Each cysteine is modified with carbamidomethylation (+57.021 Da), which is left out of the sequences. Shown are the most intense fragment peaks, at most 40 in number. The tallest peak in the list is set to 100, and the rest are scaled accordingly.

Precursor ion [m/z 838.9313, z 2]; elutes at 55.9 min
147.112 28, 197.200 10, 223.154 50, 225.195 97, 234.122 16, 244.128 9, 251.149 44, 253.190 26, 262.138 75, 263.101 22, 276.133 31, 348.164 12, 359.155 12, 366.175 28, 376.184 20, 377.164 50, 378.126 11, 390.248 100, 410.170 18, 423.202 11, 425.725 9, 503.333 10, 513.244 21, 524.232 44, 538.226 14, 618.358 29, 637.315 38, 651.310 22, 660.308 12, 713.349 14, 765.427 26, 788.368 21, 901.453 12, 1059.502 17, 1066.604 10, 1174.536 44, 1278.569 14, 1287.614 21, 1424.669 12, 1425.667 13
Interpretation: [Delta:H(2)C(2)]-ILHIDFFQLFDDK, probability 0.85
Mods: an acetaldehyde adduct on the N-terminus | Precursor error: -7.7 ppm | Cleavages seen: 10 of 12 | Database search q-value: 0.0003 | Protein match: Large ribosomal subunit protein bL25 (rplY, A5FKV4) | Neutral mass: 1675.848 Da | Order taken from the database: I1-L2, F7-Q8
Fragment matches:
147.112 28 = y1, 197.200 10 = ?, 223.154 50 = internal LH-CO, 225.195 97 = a2, 234.122 16 = ?, 244.128 9 = y2-H2O, 251.149 44 = internal LH, 253.190 26 = b2, 262.138 75 = y2, 263.101 22 = internal DF, 276.133 31 = internal FQ, 348.164 12 = ?, 359.155 12 = y3-H2O, 366.175 28 = internal HID, 376.184 20 = internal IDF, 377.164 50 = y3, 378.126 11 = internal FDD, 390.248 100 = b3, 410.170 18 = internal DFF, 423.202 11 = internal FFQ, 425.725 9 = ?, 503.333 10 = b4, 513.244 21 = internal HIDF, 524.232 44 = y4, 538.226 14 = internal DFFQ, 618.358 29 = b5, 637.315 38 = y5, 651.310 22 = ?, 660.308 12 = ?, 713.349 14 = ?, 765.427 26 = b6, 788.368 21 = ?, 901.453 12 = ?, 1059.502 17 = y8, 1066.604 10 = ?, 1174.536 44 = y9, 1278.569 14 = ?, 1287.614 21 = y10, 1424.669 12 = y11, 1425.667 13 = y11 isotope

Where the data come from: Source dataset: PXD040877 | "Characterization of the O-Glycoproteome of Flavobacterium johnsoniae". Sample from Flavobacterium johnsoniae UW101. The sample: strain: UW101; material: soluble fraction; extract: SDS-PAGE gel bands, trypsin digest. Proteins were digested with trypsin. Acquisition instrument: Orbitrap Fusion Lumos.